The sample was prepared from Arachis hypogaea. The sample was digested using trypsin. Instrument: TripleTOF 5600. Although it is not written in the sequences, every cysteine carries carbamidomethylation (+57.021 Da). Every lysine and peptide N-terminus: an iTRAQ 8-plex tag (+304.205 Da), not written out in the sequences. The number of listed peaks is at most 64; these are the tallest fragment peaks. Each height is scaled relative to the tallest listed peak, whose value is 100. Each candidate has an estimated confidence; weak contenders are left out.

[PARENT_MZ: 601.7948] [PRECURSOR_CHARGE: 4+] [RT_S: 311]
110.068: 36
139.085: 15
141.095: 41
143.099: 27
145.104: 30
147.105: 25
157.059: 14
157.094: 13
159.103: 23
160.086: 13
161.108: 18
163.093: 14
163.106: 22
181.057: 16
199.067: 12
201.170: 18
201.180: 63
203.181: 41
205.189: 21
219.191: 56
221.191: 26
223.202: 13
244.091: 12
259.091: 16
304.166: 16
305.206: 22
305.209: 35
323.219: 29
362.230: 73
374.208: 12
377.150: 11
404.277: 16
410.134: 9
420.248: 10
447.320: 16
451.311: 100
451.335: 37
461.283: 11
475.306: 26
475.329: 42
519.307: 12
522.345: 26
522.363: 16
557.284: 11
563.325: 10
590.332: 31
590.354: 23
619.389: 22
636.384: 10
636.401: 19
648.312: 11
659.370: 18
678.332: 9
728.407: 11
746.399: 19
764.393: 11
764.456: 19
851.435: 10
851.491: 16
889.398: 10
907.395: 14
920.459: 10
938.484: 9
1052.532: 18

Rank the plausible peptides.
GLN[Deamidated]SSSSNNEEESGANAK (98%)

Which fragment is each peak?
{"451.311": "y1", "522.363": "y2", "636.401": "y3", "764.456": "y5", "851.491": "y6", "362.230": "b1", "590.354": "b3", "851.435": "b6", "938.484": "b7", "1052.532": "b8", "659.370": "b4-18", "746.399": "b5-18", "920.459": "b7-18", "447.320": "a2"}